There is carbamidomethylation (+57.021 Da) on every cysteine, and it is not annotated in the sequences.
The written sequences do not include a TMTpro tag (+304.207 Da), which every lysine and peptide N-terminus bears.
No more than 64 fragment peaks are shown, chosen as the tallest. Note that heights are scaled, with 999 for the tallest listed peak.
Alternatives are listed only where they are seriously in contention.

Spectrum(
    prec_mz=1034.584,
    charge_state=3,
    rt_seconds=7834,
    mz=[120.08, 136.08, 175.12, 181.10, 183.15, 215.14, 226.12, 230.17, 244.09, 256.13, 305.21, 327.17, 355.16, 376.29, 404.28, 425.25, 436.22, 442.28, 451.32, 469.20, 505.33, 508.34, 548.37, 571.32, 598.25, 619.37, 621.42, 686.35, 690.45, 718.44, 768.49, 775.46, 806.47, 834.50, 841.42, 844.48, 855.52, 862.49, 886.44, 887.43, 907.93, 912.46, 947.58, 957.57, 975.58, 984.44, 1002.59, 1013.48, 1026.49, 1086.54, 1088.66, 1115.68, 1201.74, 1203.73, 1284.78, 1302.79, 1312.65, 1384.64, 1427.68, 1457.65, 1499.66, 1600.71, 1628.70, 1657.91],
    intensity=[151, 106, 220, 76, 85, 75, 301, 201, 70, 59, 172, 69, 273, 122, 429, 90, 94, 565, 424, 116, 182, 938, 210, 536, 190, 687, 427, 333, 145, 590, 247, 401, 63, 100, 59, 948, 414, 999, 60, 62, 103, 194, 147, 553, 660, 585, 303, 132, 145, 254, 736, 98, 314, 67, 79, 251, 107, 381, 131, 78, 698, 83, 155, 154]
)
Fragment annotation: 862.49 [b6], 844.48 [b6-H2O], 508.34 [y2], 1088.66 [b8], 619.37 [b3], 975.58 [b7], 718.44 [b4], 957.57 [b7-H2O], 404.28 [b1], 621.42 [y3], 451.32 [y1], 855.52 [y5], 775.46 [b5], 1201.74 [b9], 1002.59 [y6], 226.12 [int PQ], 355.16 [int PQE], 1302.79 [b10], 768.49 [y4], 598.25 [int PQENE], 505.33 [b2], 305.21 [whole tag], 120.08 [Imm-F], 947.58 [a7], 690.45 [a4], 376.29 [a1], 469.20 [int PQEN], 834.50 [a6], 1115.68 [y7], 1284.78 [b10-H2O], 215.14 [int LT], 244.09 [int EN], 327.17 [int TPQ]
Best candidate: VTNVGSLLLTPQENESLFSFLGK
Match probability: 99%
Close rivals: n/a
PTMs: only the fixed ones | Bond coverage: 17 of 22 | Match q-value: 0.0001 | Organism: Mus musculus

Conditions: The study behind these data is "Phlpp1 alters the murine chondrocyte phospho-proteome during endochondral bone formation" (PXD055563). The biological source of the sample is Mus musculus. Sample conditions: material: chondrocytes; extract: total protein (unenriched); fraction: 08. Peptides were produced with trypsin as the protease. The mass spectrometer was Orbitrap Fusion Lumos.